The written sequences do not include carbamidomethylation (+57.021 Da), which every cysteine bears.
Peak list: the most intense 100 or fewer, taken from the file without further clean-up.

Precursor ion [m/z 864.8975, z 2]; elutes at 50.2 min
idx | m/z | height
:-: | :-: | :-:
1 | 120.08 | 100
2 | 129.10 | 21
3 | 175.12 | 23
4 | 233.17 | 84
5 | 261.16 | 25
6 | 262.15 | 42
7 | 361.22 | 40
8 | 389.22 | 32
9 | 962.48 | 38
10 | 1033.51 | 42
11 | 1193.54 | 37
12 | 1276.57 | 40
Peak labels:
y1 +R: 175.12
y2 +S: 262.15
y3 +V: 361.22
y8: 962.48
y9 +A: 1033.51
y10 +C: 1193.54
b2 +FL: 261.16
b3 +Q: 389.22
a2: 233.17
imm. F: 120.08
Call: FLQM(+15.99)CAQDNMIVSR
Match confidence: near certain
PTMs: oxidation on M4; Formula: C71H117N21O23S3; Precursor mass error: +0.6 ppm; Bonds covered: 8 of 13; Neutral mass: 1727.780 Da

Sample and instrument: Species sampled: Microbacterium sp. Proteolysis was carried out with trypsin. Which instrument? Q Exactive HF.